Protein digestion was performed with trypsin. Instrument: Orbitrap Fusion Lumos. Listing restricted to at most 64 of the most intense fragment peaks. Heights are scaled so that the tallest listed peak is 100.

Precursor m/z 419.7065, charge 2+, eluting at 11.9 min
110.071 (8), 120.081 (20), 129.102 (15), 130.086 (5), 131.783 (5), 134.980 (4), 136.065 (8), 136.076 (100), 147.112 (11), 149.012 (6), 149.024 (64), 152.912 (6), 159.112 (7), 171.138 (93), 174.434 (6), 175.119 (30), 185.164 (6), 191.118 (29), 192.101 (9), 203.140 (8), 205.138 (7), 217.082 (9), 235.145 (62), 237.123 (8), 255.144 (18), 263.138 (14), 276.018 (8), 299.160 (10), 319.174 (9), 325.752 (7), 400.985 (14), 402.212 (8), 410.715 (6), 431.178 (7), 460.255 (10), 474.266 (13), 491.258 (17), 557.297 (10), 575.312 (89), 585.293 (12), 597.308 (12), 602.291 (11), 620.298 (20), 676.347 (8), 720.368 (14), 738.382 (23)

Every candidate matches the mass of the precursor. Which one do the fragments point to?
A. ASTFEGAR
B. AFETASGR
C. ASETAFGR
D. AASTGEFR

AFETASGR (B).

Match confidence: very likely, 95%
Fragment assignments:
175.119	y1
319.174	y3
491.258	y5
620.298	y6
237.123	y5-H2O++
602.291	y6-H2O
191.118	a2
120.081	Imm-F